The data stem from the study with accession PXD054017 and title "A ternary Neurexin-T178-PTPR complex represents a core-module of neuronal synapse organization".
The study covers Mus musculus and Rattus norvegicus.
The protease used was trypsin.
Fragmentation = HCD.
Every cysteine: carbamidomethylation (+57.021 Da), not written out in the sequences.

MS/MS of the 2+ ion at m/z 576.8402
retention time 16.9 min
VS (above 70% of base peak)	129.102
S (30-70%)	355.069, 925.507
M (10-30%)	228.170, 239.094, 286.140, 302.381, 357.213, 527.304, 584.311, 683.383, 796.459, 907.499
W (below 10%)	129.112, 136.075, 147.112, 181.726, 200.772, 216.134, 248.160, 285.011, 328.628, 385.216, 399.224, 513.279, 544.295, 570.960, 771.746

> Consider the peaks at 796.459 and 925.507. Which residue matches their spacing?
It works out to 129.048, which fits glutamate (E) (residue mass 129.043).

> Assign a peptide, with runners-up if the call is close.
VKEIVAQHTK
Reliability: confident, 99%

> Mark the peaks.
y1 (147.112) | y2 (248.160) | y3 (385.216) | y4 (513.279) | y5 (584.311) | y6 (683.383) | y7 (796.459) | y8 (925.507) | y9++ (527.304) | b2 (228.170) | b3 (357.213) | y1-H2O (129.102) | y8-H2O (907.499)

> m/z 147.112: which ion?
The m/z 147.112 peak is y1, meaning the last residue (K), charge 1+.

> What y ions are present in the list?
y1, y2, y3, y4, y5, y6, y7, y8 and y9.